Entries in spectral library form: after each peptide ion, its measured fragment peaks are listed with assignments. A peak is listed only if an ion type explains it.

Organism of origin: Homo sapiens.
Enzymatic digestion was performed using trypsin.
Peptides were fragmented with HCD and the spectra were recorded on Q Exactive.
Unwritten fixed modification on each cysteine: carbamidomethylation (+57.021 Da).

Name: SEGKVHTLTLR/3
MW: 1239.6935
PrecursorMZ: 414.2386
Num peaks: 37
102.0552 68 Imm-E
110.0714 261 Imm-H
158.0918 69 y1-NH3
175.1188 265 y1
186.1236 328 y3-H2O^2+
187.1439 130 internal TL-CO
189.0868 999 a2
209.1396 26 internal VH-CO
215.1388 117 internal TL
217.0818 296 b2
237.1346 161 internal VH
239.1134 25 internal HT
271.1758 56 y2-NH3
285.1918 144 internal GKV
288.2021 66 y2
338.1811 25 internal VHT
361.7185 337 y6-H2O^2+
370.7239 280 y6^2+
389.2499 417 y3
408.2340 82 precursor-H2O^3+
411.2523 261 y7-H2O^2+
420.2578 127 y7^2+
422.2508 124 internal GKVH
475.3000 49 y8-H2O^2+
484.3056 54 y8^2+
502.3337 394 y4
503.8096 260 y9-H2O^2+
512.8162 530 y9^2+
568.3320 133 y10-H2O^2+
577.3386 63 y10^2+
585.3704 78 y5-H2O
603.3812 675 y5
638.3226 52 b6
722.4297 248 y6-H2O
740.4397 691 y6
821.4944 56 y7-H2O
839.5074 255 y7
Certainty: high, 99%

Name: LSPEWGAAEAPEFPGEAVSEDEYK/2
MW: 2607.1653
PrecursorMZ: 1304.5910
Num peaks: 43
159.0916 46 Imm-W
199.1077 52 internal PE-CO
227.1024 279 internal PE
310.1756 82 y2
314.1342 61 internal SPE
315.1449 57 internal WGA
355.1609 60 internal PGEA
386.1823 38 internal WGAA
413.1813 230 internal PEW
427.2171 63 b4
454.2297 52 internal PGEAV
470.2029 110 internal PEWG
500.2130 50 internal SPEW
541.2381 180 internal PEWGA
554.2448 71 y4
585.3034 58 a5
612.2758 142 internal PEWGAA
613.2963 86 b5
670.3179 74 b6
683.2860 46 y5
723.3414 37 b7-H2O
741.3194 154 y13-H2O^2+
770.3184 334 y6
869.3868 114 y7
923.4225 55 b9-H2O
940.4240 168 y8
941.4314 175 b9
994.4606 81 b10-H2O
1012.4716 166 b10
1069.4650 39 y9
1126.4830 55 y10
1204.5286 51 y22^2+
1223.5403 799 y11
1370.6086 210 y12
1499.6510 51 y13
1578.6969 63 y14-H2O
1596.7040 999 y14
1667.7415 309 y15
1778.7775 36 y16-H2O
1796.7847 104 y16
1867.8246 109 y17
1938.8456 43 y18
1995.8817 72 y19
Certainty: high, 99%

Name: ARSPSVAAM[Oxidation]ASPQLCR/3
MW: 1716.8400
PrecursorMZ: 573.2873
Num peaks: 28
175.1189 224 y1
219.0797 101 internal AM[Oxidation]
226.1184 89 internal PQ
290.1161 48 internal AAM[Oxidation]
335.1514 45 y2
335.1871 151 b7^2+
337.1757 166 y5^2+
370.7057 178 b8^2+
444.2233 122 b9^2+
448.2344 76 y3
499.2617 49 b5
551.9523 122 precursor-CH4SO^3+
570.3351 72 a6
576.2919 71 y4
598.3297 210 b6
641.3749 74 a7
656.3198 51 y5-NH3
669.3666 397 b7
673.3437 999 y5
712.4097 101 a8
740.4034 449 b8
760.3751 330 y6
813.4014 56 y7-H2O
831.4130 416 y7
887.4396 90 b9
914.4494 80 y8-CH4SO
978.4520 71 y8
985.4894 46 y9-CH4SO
Certainty: high, 99%

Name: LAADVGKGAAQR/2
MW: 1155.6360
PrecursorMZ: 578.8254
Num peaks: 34
157.1334 234 a2
175.1188 140 y1
185.1284 396 b2
186.1238 71 internal GK
187.0712 22 internal AD
200.1031 22 internal AQ
256.1656 89 b3
258.1084 107 internal AAD
286.1376 30 internal ADV
303.1775 29 y2
315.6870 25 y6^2+
344.1978 80 y7^2+
357.1761 73 internal AADV
371.1921 294 b4
374.2137 48 y3
393.7322 208 y8^2+
442.2656 94 a5
445.2511 54 y4
451.2456 143 y9^2+
470.2594 49 b5
486.7640 383 y10^2+
502.2725 500 y5
513.7697 86 y11-NH3^2+
522.2825 366 y11^2+
527.2808 31 b6
569.8222 40 precursor-H2O^2+
570.3150 49 precursor-NH3^2+
630.3671 190 y6
670.3612 44 y7-NH3
687.3881 999 y7
786.4567 348 y8
901.4829 248 y9
972.5202 318 y10
1043.5594 68 y11
Certainty: high, 99%

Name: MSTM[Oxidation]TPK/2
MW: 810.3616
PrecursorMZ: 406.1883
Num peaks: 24
104.0531 999 Imm-M
129.1021 360 y1-H2O
130.0860 98 y1-NH3
147.1126 150 y1
191.0848 260 a2
219.0798 93 b2
226.1544 107 y2-H2O
244.1655 557 y2
249.0899 56 internal TM[Oxidation]
302.1157 18 b3-H2O
327.2022 19 y3-H2O
336.1219 19 internal STM[Oxidation]
345.2129 172 y3
350.1379 35 internal TM[Oxidation]T
428.2494 18 y4-CH4SO
437.1695 41 internal STM[Oxidation]T
474.2373 18 y4-H2O
492.2469 113 y4
529.2972 143 y5-CH4SO
575.2837 44 y5-H2O
593.2952 355 y5
616.3290 622 y6-CH4SO
662.3159 131 y6-H2O
680.3266 970 y6
Certainty: high, 99%

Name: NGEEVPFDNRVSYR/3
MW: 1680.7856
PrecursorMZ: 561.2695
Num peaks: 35
102.0552 80 Imm-E
120.0809 42 Imm-F
136.0755 46 Imm-Y
144.0766 50 a2
155.0450 25 b2-NH3
159.0763 18 internal GE-CO
172.0715 115 b2
175.1189 95 y1
187.0711 41 internal GE
241.0819 30 internal EE-H2O
259.0919 26 internal EE
284.0876 62 b3-NH3
301.1139 88 b3
316.1133 28 internal GEE
360.1555 25 internal PFD
397.7166 329 y6^2+
412.1478 18 b4-H2O
413.1279 32 b4-NH3
430.1566 38 b4
455.2290 38 y7^2+
524.2813 24 y4
528.7643 42 y8^2+
568.2823 19 y9-H2O^2+
568.7779 103 y9-NH3^2+
577.2897 999 y9^2+
626.8241 251 y10^2+
682.3400 115 y11-H2O^2+
691.3449 323 y11^2+
746.8604 33 y12-H2O^2+
755.8666 98 y12^2+
777.3959 16 y6-NH3
784.3765 140 y13^2+
892.4236 38 y7-NH3
1039.4929 36 y8-NH3
1136.5449 50 y9-NH3
Certainty: high, 99%